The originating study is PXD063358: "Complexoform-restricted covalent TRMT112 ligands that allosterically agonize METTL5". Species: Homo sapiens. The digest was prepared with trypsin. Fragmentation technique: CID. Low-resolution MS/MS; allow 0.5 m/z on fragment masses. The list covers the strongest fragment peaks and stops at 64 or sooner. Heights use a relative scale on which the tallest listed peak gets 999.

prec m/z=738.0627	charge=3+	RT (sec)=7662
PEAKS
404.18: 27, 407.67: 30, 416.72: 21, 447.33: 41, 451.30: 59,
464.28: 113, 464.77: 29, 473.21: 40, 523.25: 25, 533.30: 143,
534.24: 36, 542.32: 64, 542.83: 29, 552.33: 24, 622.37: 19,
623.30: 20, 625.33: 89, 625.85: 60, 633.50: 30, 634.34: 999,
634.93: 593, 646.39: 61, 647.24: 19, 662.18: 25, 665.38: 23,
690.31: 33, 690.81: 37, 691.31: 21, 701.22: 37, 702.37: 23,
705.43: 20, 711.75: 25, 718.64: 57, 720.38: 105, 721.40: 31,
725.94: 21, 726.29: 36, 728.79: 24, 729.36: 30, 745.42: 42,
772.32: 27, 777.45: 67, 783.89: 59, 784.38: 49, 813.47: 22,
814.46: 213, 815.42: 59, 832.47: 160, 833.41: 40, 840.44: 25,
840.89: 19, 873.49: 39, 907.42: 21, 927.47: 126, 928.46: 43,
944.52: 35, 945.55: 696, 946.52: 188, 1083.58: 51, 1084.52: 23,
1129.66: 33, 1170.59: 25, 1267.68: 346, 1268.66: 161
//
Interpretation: (tmtpro)-LDPDSIPSPIQVIENDR, probability 99%
PTMs: a TMTpro tag on the N-terminus
Error: -2.0 ppm
Explained intensity: 63%
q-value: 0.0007
Measured neutral mass: 2211.166 Da
Residues whose order the peaks leave open: L1-S5, P9-I10, Q11-V12, I13-E14, N15-R17
Ions assigned: [(634.34, "y11++"), (945.55, "b6"), (1267.68, "y11"), (814.46, "b5-H2O"), (946.52, "b6 13C"), (1268.66, "y11 13C"), (832.47, "b5"), (533.30, "y4 or b2"), (927.47, "b6-H2O"), (625.33, "y11-H2O++"), (542.32, "y9++"), (646.39, "y5"), (815.42, "b5-H2O 13C"), (1083.58, "y9"), (928.46, "b6-H2O 13C"), (833.41, "b5 13C"), (873.49, "y7"), (1129.66, "b8"), (404.18, "y3"), (1170.59, "y10"), (1084.52, "y9 13C"), (647.24, "y5 13C")]